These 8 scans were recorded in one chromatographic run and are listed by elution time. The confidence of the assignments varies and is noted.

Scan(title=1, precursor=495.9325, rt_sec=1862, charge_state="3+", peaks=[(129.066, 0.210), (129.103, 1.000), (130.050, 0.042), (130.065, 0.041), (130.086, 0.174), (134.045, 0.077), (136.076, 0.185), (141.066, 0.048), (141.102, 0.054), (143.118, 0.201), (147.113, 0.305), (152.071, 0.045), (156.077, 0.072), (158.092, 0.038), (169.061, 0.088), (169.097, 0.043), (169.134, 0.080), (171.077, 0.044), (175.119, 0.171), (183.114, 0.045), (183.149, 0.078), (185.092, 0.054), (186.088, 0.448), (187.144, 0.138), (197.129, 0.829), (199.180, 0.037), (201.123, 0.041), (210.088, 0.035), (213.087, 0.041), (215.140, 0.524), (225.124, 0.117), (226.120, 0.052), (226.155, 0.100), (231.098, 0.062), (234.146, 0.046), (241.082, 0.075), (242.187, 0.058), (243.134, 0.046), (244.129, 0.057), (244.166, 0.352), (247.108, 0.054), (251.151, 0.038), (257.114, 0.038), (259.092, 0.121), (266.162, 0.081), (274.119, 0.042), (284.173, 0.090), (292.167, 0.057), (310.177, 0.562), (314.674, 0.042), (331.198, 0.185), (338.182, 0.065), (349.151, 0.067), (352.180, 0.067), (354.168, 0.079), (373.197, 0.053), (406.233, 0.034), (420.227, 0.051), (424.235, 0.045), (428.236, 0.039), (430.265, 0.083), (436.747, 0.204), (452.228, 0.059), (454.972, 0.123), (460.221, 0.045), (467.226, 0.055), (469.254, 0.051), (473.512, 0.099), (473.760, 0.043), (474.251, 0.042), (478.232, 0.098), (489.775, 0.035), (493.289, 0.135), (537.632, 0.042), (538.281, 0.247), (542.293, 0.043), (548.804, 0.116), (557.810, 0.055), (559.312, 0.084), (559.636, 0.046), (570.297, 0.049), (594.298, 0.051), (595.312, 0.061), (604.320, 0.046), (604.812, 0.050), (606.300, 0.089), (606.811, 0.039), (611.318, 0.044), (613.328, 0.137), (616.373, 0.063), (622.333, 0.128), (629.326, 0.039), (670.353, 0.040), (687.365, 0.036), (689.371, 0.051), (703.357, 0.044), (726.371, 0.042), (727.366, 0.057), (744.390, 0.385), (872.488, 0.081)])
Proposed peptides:
#1 Q(+0.98)IEELKGQEVSPK	good, 95%
Cleavages seen: 11 of 12
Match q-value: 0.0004
Observed mass: 1484.776 Da
Order taken from the database: Q1-I2
Ion assignments:
147.113,y1
244.166,y2
331.198,y3
430.265,y4
559.312,y5
687.365,y6
744.390,y7
872.488,y8
436.747,y8++
493.289,y9++
557.810,y10++
622.333,y11++
243.134,b2
129.103,y1-H2O
130.086,y1-NH3
226.155,y2-H2O
727.366,y7-NH3
428.236,y8-NH3++
548.804,y10-H2O++
613.328,y11-H2O++
225.124,b2-H2O
354.168,b3-H2O
215.140,a2

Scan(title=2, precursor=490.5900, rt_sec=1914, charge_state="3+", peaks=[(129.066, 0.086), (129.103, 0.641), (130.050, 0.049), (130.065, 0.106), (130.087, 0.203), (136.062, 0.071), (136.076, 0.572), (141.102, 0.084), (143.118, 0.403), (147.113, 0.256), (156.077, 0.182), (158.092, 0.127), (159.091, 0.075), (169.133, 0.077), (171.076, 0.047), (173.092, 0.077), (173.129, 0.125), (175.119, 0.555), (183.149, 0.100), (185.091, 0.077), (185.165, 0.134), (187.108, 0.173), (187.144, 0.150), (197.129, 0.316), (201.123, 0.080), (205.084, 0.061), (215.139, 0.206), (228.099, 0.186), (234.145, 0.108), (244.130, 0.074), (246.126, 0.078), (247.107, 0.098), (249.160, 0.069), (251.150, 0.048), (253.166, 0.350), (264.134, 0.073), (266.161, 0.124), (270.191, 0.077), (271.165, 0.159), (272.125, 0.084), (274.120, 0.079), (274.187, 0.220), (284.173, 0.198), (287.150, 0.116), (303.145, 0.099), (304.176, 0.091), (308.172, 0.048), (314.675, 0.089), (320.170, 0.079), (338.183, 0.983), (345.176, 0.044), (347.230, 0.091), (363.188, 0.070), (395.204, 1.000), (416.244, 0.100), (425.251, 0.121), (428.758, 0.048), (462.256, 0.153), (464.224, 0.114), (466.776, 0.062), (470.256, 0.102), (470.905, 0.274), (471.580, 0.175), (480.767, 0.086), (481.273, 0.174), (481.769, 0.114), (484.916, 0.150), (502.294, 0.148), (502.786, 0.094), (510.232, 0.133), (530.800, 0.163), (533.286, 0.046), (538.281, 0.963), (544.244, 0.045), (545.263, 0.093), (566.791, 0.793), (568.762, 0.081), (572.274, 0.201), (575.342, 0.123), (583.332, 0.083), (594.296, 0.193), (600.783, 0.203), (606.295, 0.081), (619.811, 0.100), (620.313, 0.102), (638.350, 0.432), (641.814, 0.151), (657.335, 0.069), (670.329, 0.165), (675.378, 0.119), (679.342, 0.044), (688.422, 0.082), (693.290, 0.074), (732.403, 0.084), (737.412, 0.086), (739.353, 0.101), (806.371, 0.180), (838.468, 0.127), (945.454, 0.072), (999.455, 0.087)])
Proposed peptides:
#1 IRLYERED(+57.02)YR	fair, 70%
#2 anything else	speculative, 30%
Observed mass: 1468.748 Da
Ion assignments:
175.119,y1
338.183,y2
510.232,y3
544.244,y7++
600.783,y8++
270.191,b2
675.378,b5
416.244,b6++
480.767,b7++
566.791,b8++
158.092,y1-NH3
320.170,y2-H2O
247.107,y3-NH3++
670.329,y9-NH3++
253.166,b2-NH3
484.916,precursor-NH3+++
136.076,immonium Y

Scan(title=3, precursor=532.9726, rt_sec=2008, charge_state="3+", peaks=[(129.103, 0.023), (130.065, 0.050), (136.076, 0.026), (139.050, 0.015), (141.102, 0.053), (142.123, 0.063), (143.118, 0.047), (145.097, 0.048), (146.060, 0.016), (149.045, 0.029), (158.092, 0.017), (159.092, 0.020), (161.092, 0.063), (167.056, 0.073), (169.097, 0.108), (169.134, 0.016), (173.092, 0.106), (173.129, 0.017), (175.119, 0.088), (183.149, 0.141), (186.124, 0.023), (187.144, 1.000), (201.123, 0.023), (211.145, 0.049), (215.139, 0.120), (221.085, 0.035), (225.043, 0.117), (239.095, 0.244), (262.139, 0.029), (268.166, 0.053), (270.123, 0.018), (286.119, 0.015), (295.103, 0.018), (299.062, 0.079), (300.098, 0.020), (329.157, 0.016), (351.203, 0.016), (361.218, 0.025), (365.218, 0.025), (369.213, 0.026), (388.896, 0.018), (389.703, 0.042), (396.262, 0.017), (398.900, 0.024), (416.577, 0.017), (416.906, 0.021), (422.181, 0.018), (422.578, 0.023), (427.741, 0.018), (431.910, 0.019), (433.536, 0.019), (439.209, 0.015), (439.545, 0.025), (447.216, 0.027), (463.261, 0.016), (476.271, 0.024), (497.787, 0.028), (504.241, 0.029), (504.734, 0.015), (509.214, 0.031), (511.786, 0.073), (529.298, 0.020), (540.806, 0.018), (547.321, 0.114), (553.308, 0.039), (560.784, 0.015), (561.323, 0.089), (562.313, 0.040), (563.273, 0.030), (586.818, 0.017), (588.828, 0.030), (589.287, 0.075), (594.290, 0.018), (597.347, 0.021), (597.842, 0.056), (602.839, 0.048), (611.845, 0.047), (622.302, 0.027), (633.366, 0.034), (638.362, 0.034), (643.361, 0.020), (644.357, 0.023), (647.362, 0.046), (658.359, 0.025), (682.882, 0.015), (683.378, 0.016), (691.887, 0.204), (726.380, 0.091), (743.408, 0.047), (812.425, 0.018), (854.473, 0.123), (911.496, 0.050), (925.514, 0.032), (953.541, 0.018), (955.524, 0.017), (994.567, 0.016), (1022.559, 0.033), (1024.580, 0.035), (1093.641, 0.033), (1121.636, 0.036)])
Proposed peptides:
#1 H(+15.99)FLLRGGGPVATLSR	speculative, 25%
#2 anything else	fair, 75%
Observed mass: 1595.896 Da
Ion assignments:
175.119,y1
547.321,y5
854.473,b8
427.741,b8++
476.271,b9++
1121.636,b11
561.323,b11++
611.845,b12++
158.092,y1-NH3
602.839,b12-H2O++
1093.641,a11

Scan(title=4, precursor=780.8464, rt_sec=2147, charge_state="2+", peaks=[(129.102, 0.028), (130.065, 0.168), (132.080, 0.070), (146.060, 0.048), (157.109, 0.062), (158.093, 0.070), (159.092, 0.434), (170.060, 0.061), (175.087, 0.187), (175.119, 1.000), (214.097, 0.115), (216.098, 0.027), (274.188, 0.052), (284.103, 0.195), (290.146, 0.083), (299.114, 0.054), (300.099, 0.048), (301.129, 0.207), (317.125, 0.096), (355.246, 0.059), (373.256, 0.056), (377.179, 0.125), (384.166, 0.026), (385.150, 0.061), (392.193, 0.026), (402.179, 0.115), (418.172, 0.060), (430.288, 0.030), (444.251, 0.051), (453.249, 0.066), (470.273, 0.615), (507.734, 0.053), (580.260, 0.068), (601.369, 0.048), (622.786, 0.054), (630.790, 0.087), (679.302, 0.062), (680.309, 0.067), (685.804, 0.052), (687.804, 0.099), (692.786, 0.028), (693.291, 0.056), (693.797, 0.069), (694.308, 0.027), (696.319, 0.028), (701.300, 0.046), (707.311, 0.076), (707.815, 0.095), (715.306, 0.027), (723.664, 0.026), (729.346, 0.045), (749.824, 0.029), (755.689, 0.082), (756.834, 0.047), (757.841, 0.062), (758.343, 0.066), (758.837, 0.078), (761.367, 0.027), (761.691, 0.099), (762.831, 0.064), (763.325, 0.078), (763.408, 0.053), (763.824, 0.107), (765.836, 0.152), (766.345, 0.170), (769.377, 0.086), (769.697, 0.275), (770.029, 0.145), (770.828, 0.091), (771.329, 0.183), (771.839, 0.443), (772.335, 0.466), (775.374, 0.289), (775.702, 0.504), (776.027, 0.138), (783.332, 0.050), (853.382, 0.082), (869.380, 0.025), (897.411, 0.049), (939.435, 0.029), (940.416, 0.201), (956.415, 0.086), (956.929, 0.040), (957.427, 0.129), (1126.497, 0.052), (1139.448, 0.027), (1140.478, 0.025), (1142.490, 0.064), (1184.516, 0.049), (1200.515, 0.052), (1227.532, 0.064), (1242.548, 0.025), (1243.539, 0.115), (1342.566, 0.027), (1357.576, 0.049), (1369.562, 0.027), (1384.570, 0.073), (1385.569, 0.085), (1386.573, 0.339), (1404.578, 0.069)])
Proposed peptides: no reliable match
Observed mass: 1559.678 Da

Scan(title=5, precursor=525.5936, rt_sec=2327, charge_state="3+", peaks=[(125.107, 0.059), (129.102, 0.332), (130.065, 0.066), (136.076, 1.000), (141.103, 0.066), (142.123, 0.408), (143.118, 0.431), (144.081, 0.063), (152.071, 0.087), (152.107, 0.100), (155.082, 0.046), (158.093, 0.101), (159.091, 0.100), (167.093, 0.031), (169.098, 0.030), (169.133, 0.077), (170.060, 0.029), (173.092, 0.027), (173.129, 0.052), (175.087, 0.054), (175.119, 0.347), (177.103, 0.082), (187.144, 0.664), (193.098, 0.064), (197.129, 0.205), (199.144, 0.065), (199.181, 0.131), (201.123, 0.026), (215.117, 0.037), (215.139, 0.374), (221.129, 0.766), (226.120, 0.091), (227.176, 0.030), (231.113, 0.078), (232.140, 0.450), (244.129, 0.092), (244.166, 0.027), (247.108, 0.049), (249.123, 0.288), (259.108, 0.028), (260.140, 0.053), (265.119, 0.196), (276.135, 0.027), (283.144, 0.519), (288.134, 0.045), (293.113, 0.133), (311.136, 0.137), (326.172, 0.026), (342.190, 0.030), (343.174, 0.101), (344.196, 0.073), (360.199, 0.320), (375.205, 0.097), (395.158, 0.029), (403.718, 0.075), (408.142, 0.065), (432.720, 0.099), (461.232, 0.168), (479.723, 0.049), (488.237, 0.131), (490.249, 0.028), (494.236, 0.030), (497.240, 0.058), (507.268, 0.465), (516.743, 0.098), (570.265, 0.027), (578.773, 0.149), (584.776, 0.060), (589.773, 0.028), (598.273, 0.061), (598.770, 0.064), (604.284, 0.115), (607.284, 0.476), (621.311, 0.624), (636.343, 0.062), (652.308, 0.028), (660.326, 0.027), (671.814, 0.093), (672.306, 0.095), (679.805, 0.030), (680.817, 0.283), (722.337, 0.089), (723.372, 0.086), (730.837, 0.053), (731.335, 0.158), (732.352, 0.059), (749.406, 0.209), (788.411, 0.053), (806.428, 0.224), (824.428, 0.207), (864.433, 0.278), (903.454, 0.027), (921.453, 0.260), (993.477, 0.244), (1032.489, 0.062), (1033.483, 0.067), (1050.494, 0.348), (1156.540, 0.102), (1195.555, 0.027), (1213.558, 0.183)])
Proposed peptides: no confident match
Observed mass: 1573.759 Da

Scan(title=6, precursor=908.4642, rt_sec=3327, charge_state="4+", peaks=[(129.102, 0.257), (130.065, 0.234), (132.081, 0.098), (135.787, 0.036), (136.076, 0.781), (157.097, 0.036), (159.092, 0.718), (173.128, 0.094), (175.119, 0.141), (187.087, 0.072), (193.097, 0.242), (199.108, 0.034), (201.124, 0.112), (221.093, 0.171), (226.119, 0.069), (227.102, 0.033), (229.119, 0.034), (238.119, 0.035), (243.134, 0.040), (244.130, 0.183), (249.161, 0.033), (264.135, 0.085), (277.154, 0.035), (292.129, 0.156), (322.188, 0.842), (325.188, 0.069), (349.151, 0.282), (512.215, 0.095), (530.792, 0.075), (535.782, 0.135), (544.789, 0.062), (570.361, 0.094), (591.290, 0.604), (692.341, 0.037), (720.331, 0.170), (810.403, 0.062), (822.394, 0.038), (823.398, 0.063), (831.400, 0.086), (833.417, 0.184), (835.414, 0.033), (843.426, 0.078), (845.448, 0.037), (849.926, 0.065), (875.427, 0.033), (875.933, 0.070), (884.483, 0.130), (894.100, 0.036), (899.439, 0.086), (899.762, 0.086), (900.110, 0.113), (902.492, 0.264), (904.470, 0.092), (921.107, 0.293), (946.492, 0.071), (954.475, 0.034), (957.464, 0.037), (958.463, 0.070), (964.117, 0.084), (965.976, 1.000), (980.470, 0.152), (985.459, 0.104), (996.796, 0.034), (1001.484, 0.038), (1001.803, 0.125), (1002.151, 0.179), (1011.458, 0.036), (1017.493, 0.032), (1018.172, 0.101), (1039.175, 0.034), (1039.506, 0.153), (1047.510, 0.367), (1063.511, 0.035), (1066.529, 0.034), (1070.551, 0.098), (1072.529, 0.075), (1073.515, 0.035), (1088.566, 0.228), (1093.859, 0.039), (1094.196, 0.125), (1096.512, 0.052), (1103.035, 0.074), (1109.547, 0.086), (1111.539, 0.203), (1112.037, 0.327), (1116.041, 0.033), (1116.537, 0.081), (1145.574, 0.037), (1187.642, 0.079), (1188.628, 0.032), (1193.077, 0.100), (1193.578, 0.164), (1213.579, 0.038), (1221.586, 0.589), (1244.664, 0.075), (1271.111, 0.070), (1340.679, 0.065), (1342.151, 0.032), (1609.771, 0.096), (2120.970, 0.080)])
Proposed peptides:
#1 VGSVKVSSGTWVGYQYPGYRGYQYLLEPGDFR selected as M+2	firm, 99%
Cleavages seen: 16 of 31
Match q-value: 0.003
Observed mass: 3629.828 Da (M+2 peak)
Order taken from the database: V1-G2, V4-V6, S7-T10, P17-Y24, P28-D30
Ion assignments:
175.119,y1
322.188,y2
591.290,y5
720.331,y6
833.417,y7
946.492,y8
965.976,y16++
1047.510,y17++
1111.539,y18++
1193.077,y19++
1221.586,y20++
1271.111,y21++
157.097,b2
244.130,b3
570.361,b6
902.492,b10
1088.566,b11
544.789,b11++
1187.642,b12
1244.664,b13
849.926,b16++
1342.151,b24++
692.341,y11-NH3++
957.464,y16-NH3++
1103.035,y18-NH3++
226.119,b3-H2O
325.188,b4-H2O
884.483,b10-H2O
1070.551,b11-H2O
535.782,b11-H2O++
129.102,a2
193.097,int(GY-CO)
199.108,int(EP-CO)
221.093,int(GY)
227.102,int(EP)
243.134,int(LE)
249.161,int(YL-CO)
264.135,int(YQ-CO)
277.154,int(YL)
292.129,int(YQ)
349.151,int(GYQ)
512.215,int(GYQY)
136.076,immonium Y
159.092,immonium W
1112.037,y18++ iso1
1193.578,y19++ iso1

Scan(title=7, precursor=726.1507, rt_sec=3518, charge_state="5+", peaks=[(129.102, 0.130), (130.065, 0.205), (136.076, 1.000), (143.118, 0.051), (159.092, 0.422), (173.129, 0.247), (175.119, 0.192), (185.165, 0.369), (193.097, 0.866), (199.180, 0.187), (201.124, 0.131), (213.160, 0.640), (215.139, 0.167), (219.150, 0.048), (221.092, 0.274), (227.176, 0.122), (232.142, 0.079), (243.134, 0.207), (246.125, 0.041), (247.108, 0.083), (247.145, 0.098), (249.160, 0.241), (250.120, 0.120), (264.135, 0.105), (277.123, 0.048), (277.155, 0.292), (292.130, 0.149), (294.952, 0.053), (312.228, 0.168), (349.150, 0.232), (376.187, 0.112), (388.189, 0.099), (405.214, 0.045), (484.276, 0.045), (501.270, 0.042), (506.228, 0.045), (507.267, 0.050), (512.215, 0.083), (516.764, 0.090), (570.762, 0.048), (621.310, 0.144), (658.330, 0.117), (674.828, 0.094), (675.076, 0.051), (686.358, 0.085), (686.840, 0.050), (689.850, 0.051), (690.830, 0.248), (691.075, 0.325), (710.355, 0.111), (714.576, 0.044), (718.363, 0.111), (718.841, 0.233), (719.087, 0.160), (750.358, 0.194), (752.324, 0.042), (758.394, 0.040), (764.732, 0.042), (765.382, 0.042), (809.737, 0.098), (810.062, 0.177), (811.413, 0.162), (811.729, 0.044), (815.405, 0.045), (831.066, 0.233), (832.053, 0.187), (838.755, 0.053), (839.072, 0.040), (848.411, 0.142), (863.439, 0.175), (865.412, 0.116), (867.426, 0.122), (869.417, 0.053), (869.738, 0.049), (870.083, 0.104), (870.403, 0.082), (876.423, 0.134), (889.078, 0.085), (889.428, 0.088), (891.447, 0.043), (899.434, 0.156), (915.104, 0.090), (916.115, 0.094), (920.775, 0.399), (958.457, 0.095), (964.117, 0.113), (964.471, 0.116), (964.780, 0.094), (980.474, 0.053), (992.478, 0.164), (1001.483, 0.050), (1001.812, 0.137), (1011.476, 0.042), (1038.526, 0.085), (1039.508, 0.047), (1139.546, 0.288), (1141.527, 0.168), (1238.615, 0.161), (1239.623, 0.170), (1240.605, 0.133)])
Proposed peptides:
#1 GYQYLLEPGDFRHWNEWGAFQPQ(+0.98)M(+15.99)QSLRR	tentative, 40%
#2 GYQYLLEPGDFRHWNEWGAFQPQM(+15.99)Q(+0.98)SLRR	speculative, 35%
#3 GYQYLLEPGDFRHWNEWGAFQP(+15.99)Q(+0.98)MQSLRR	speculative, 5%
#4 GYQYLLEPGDFRHWNEWGAFQ(+0.98)PQM(+15.99)QSLRR	speculative, 5%
#5 anything else	speculative, 15%
Observed mass: 3625.717 Da
Ion assignments, assuming the first:
175.119,y1
516.764,y8++
689.850,y11++
718.363,y12++
811.413,y13++
831.066,y19+++
869.417,y20+++
920.775,y22+++
1001.483,y24+++
221.092,b2
349.150,b3
512.215,b4
867.426,b7
964.471,b8
750.358,b18+++
686.358,y12-CH4SO++
193.097,a2
405.214,int(QYL)
136.076,immonium Y
159.092,immonium W
1001.812,y24+++ iso1

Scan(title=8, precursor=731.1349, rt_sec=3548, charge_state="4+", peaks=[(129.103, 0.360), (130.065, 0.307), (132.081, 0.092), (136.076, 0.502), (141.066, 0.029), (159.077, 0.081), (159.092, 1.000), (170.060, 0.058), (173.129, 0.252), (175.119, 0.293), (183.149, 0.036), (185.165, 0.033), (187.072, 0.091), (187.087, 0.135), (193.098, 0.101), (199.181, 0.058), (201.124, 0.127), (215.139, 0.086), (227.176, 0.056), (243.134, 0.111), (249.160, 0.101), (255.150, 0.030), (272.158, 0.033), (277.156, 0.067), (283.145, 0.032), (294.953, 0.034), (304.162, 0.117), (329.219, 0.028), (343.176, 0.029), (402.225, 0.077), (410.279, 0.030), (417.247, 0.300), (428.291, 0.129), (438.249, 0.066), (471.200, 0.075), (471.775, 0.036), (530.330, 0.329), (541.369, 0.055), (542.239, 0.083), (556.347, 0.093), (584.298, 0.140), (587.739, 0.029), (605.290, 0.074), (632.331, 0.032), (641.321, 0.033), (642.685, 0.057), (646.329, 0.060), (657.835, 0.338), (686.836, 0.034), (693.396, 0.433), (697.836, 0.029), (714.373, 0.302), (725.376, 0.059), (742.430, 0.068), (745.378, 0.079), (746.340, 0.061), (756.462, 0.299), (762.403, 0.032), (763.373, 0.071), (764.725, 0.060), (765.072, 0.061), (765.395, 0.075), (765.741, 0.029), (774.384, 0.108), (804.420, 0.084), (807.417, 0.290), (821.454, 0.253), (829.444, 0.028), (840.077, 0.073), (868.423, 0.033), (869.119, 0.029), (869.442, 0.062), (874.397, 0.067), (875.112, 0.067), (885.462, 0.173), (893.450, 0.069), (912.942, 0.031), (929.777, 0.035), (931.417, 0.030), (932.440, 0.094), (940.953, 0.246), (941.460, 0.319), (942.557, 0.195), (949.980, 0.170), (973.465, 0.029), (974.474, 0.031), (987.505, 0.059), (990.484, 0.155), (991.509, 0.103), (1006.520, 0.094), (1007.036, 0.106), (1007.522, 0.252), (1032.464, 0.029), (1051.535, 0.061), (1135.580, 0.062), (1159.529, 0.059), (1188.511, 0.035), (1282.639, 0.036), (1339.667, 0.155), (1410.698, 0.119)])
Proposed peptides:
#1 SLKVLSGAWVGFEHAGFQGQ(+0.98)QYILER	fair, 70%
#2 SLKVLSGAWVGFEHAGFQ(+0.98)GQQYILER	speculative, 25%
Observed mass: 2920.510 Da
Ion assignments, assuming the first:
175.119,y1
304.162,y2
417.247,y3
530.330,y4
693.396,y5
821.454,y6
1007.522,y8
1135.580,y9
1282.639,y10
1339.667,y11
1410.698,y12
774.384,y13++
940.953,y16++
990.484,y17++
201.124,b2
329.219,b3
428.291,b4
541.369,b5
756.462,b8
471.775,b9++
804.420,y6-NH3
402.225,y6-H2O++
932.440,y16-NH3++
410.279,b4-H2O
885.462,b17-NH3++
173.129,a2
159.077,int(GQ(+0.98)-CO)
187.072,int(GQ(+0.98))
199.181,int(IL-CO)
215.139,int(LE-CO)
227.176,int(IL)
243.134,int(LE)
249.160,int(YI-CO)
277.156,int(YI)
343.176,int(WVG)
471.200,int(GFEH)
136.076,immonium Y
159.092,immonium W
941.460,y16++ iso1

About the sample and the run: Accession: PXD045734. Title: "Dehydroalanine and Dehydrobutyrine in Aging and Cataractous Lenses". Organism of origin: Homo sapiens. The sample: material: lens fiber cells; extract: urea-insoluble fraction; lens region: outer nucleus. Protein cleavage by trypsin. Instrument used: Q Exactive. Fragmentation used: HCD.